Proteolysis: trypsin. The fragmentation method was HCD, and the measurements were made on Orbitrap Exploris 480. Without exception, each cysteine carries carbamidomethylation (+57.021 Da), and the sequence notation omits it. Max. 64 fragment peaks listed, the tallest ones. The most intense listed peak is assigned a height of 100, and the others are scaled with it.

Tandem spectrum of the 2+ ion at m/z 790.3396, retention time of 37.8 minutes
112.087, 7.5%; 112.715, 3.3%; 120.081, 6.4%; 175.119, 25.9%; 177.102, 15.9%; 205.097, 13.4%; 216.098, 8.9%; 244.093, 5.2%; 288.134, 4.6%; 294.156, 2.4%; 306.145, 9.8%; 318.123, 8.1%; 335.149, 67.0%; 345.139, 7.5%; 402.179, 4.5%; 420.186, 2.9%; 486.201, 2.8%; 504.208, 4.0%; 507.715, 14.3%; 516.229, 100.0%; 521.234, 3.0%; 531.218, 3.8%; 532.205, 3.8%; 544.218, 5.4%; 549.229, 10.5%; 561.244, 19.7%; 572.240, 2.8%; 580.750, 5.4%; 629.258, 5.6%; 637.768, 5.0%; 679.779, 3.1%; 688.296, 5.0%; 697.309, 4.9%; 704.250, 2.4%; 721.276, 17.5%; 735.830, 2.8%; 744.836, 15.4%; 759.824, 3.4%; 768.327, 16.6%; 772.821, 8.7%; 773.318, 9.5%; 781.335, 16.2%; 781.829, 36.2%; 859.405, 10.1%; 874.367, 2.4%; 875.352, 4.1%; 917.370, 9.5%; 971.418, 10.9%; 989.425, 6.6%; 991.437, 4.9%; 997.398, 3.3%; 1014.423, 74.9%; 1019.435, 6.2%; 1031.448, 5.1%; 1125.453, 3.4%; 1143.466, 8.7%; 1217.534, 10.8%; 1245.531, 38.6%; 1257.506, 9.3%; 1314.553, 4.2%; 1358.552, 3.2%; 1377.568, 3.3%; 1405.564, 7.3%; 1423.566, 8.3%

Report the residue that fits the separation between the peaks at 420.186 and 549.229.
The gap comes to 129.043. The residue that fits is glutamate (E), residue mass 129.043.

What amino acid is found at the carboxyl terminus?
Arginine, i.e. R.

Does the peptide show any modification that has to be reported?
None.

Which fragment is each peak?
175.119 y1
335.149 y2
561.244 y4
721.276 y5
1031.448 y8
516.229 y8 2+
580.750 y9 2+
637.768 y10 2+
688.296 y11 2+
205.097 b2
306.145 b3
420.186 b4
549.229 b5
859.405 b8
1019.435 b9
1245.531 b11
1405.564 b12
318.123 y2-NH3
544.218 y4-NH3
704.250 y5-NH3
917.370 y7-NH3
1014.423 y8-NH3
507.715 y8-NH3 2+
1143.466 y9-NH3
572.240 y9-NH3 2+
1257.506 y10-NH3
1358.552 y11-NH3
679.779 y11-NH3 2+
288.134 b3-H2O
402.179 b4-H2O
531.218 b5-H2O
532.205 b5-NH3
629.258 b6-NH3
177.102 a2
521.234 a5
991.437 a9
1217.534 a11
1377.568 a12
781.335 precursor-H2O 2+
781.829 precursor-NH3 2+
216.098 int(TN)
244.093 int(NE)
345.139 int(TNE)
697.309 int(PGRCPE)
112.087 imm. R-NH3
120.081 imm. F

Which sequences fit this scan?
GFTNEPGRCPECR 99%